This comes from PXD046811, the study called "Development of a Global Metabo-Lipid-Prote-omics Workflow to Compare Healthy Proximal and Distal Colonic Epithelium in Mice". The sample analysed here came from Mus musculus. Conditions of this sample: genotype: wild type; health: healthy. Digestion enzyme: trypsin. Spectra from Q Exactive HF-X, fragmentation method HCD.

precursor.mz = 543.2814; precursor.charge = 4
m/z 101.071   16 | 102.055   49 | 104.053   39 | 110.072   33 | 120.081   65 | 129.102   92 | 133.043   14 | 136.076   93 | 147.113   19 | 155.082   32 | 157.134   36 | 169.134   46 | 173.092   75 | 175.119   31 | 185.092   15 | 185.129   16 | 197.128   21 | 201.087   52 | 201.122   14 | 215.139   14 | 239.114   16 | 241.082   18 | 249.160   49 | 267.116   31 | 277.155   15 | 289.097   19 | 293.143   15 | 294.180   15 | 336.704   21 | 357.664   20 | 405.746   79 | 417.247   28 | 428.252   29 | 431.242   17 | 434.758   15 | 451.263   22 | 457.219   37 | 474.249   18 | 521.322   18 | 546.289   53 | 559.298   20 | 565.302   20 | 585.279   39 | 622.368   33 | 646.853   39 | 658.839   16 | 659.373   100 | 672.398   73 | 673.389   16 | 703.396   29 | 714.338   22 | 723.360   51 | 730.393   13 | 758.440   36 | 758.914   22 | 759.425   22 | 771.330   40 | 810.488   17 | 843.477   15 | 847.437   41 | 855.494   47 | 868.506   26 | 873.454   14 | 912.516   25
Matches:
1. AEYLC[Carbamidomethyl]QIGDKEGALTAFRK [90%]
Chemical formula: C95H152N26O30S; Error: +3.5 ppm; Explained intensity: 33%; Backbone bonds with an ion: 7 of 18; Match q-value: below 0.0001; From protein: 26S proteasome non-ATPase regulatory subunit 6 (Psmd6, Q99JI4); Order taken from the database: A1-E2, Y3-L4, C5-Q6, G8-L14, A16-R18
Interpreted peaks: 101.07 = immonium Q, 102.06 = immonium E, 120.08 = immonium F, 129.10 = y1-H2O+, 133.04 = immonium C(cam), 136.08 = immonium Y, 147.11 = y1+, 173.09 = a2+, 201.09 = b2+, 521.32 = y4+, 565.30 = y15+++, 622.37 = y5+, 646.85 = y12++, 703.40 = y13++, 758.91 = y14-NH3++, 847.44 = y15++